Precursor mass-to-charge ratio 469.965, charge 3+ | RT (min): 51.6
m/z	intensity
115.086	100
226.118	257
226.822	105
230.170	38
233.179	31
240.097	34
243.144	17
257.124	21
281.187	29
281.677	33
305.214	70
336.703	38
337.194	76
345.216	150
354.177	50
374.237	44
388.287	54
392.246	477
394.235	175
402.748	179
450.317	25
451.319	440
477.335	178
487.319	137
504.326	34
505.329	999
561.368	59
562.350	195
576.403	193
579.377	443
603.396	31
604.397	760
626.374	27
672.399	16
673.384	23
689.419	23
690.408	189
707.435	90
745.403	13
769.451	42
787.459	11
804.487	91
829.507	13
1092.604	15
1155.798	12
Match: (tmtpro)-SLVPQQK(tmtpro), probability 99%
Modifications: a TMTpro tag on the N-terminus and a TMTpro tag on K7; Share of listed intensity explained: 84%; Backbone bonds with an ion: 6 of 6; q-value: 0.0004; Source protein: Tail-specific protease (prc, Q6MP94); Protein positions: 662-668; Order taken from the database: none
Peaks accounted for:
505.33 b2
604.40 b3
392.25 b1
579.38 y2
451.32 y1
226.12 int(PQ)
562.35 y2-NH3
576.40 a3
690.41 y3-NH3
402.75 y4 2+
477.34 a2
394.24 y4-NH3 2+
487.32 b2-H2O
804.49 y4
707.44 y3
305.21 intact tag
561.37 y2-H2O
354.18 int(PQQ)
281.68 y2-NH3 2+
257.12 int(QQ)
829.51 b5
787.46 y4-NH3

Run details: Organism: Bdellovibrio bacteriovorus HD100. The sample: strain: HD100 and K-12 MG1655; material: cell pellet; genotype: wild type; medium: Ca/HEPES buffer. The sample was digested using trypsin. Mass spectrometer: Orbitrap Fusion Lumos.